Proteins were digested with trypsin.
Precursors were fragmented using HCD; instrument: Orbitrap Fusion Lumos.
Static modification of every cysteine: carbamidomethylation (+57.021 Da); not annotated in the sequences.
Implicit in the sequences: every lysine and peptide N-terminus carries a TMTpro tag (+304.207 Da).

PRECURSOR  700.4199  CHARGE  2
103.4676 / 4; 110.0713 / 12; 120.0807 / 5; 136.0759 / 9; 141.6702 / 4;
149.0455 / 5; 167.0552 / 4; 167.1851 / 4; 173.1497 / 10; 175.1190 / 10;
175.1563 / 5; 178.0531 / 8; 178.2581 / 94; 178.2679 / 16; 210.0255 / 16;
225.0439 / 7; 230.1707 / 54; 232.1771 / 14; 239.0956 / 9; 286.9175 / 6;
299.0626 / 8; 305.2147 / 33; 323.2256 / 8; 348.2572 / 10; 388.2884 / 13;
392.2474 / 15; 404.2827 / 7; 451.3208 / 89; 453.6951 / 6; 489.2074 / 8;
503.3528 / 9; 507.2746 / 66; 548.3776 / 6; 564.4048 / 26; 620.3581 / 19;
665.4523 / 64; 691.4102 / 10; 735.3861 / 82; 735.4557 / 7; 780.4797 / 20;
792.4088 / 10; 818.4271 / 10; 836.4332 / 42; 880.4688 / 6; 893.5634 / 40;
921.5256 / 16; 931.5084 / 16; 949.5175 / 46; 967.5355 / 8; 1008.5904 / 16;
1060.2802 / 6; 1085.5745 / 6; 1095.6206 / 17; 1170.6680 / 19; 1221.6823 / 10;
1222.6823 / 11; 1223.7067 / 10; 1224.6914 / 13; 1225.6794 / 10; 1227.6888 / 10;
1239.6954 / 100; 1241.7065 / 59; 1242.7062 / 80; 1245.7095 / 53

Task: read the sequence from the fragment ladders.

The 2+ precursor at m/z 700.4199 corresponds to a neutral mass of 1398.825 Da.

From a start of water plus a proton (19.018), the y ions read from the C-terminal end:
y1 451.3208: +432.3030 = K(+304.21)
y2 564.4048: +113.0840 = L/I
y3 665.4523: +101.0475 = T
y4 780.4797: +115.0274 = D
y5 893.5634: +113.0837 = L/I
y6 1008.5904: +115.0270 = D
Delta (MH+ - last y): 391.24 = S with the terminal +304.21

b ions: N-terminus first, starting mass one proton (1.007):
b1 392.2474: +391.2401 = S with the terminal +304.21
b2 507.2746: +115.0272 = D
b3 620.3581: +113.0835 = L/I
b4 735.3861: +115.0280 = D
b5 836.4332: +101.0471 = T
b6 949.5175: +113.0843 = L/I
The whole peptide (MH+ - H2O) lies 432.30 above the last b ion, matching K(+304.21)

SDLDTLK matches; calculated mass 1398.822 Da. The ladders do not distinguish L from I.

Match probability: 99%
Peak assignments: 451.32 y(1)+ +K, 564.40 y(2)+ +L, 665.45 y(3)+ +T, 780.48 y(4)+ +D, 893.56 y(5)+ +L, 1008.59 y(6)+ +D, 392.25 b(1)+ +S, 507.27 b(2)+ +D, 620.36 b(3)+ +L, 735.39 b(4)+ +D, 836.43 b(5)+ +T, 949.52 b(6)+ +L, 818.43 b(5)-H2O+, 931.51 b(6)-H2O+, 921.53 a(6)+, 691.41 precursor-H2O++, 305.21 tag ion